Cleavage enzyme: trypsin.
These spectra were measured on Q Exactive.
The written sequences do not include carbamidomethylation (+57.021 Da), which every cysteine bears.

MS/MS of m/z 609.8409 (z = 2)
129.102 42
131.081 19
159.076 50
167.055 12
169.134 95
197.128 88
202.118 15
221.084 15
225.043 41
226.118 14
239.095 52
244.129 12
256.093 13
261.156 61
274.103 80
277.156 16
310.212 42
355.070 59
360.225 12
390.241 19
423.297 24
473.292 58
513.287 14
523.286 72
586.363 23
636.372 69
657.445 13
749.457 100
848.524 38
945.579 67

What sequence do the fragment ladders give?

The precursor at m/z 609.8409, charge 2+, has a neutral mass of 1217.667 Da.

For the y series, read from the C-terminus and start from water plus a proton (19.018):
y2 261.156: +242.138 = a gap consistent with E + L/I, or K + N
y3 360.225: +99.069 = V
y4 523.286: +163.061 = Y
y5 636.372: +113.086 = L/I
y6 749.457: +113.085 = L/I
y7 848.524: +99.067 = V
y8 945.579: +97.055 = P
Delta (MH+ - last y): 273.10 = a gap consistent with C(+57.02) + L/I, or S + W

The b series is read from the N-terminus and starts from a proton (1.007):
b2 159.076: +158.069 = a gap consistent with A + S, or G + T
b3 274.103: +115.027 = D

Result: (158.069 Da)DPVLLYV(242.138 Da), incomplete where a mass is shown. I and L are not distinguished.

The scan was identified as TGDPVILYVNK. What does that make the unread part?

TG weighs 158.069, for the gap of 158.069.
NK weighs 242.138, for the gap of 242.138.
Peptide mass: 1217.666 Da (calculated).

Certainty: 0.99
What each peak is:
129.102 y1-H2O
131.081 a2
159.076 b2
169.134 PV-CO internal
197.128 PV internal
244.129 y2-NH3
256.093 b3-H2O
261.156 y2
274.103 b3
277.156 LY internal
310.212 PVI internal
360.225 y3
390.241 ILY internal
423.297 PVIL internal
473.292 y8^2+
523.286 y4
586.363 PVILY internal
636.372 y5
749.457 y6
848.524 y7
945.579 y8